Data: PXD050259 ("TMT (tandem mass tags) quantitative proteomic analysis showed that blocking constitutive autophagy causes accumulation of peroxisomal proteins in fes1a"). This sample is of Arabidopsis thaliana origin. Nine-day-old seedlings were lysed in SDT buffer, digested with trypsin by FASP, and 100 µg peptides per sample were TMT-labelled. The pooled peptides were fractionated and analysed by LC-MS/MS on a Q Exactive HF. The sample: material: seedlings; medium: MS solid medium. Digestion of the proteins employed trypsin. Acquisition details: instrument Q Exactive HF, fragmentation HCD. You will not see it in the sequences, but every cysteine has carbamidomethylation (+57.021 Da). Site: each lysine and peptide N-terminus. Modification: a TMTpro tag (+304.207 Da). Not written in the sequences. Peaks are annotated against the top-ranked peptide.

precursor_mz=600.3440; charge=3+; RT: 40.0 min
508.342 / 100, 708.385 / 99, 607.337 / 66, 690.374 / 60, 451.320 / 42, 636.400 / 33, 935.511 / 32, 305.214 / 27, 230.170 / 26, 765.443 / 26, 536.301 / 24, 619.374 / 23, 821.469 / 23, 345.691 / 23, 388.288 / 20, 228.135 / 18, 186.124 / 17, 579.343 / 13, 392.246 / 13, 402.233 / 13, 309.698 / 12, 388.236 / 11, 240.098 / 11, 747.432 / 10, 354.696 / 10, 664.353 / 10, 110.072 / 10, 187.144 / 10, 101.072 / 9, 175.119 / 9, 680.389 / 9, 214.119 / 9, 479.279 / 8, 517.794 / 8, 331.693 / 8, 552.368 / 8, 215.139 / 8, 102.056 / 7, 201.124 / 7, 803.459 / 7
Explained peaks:
508.342: y2
708.385: b5
607.337: b4
690.374: b5-H2O
451.320: y1
636.400: y3
935.511: b7
305.214: tag ion
765.443: y4
536.301: b3
619.374: y3-NH3
821.469: b6
228.135: LN internal
186.124: NV-CO internal
579.343: a4
392.246: b1
747.432: y4-H2O
187.144: TL-CO internal
101.072: Imm-Q
680.389: a5
214.119: NV internal
479.279: b2
215.139: TL internal
102.056: Imm-E
803.459: b6-H2O
Call: SSGATLNVEQGK
P(correct): 99%
Modifications: only the fixed ones
Chemical formula: C64[13C]14H133N17[15N]4O26
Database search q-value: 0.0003
Residues whose order the peaks leave open: none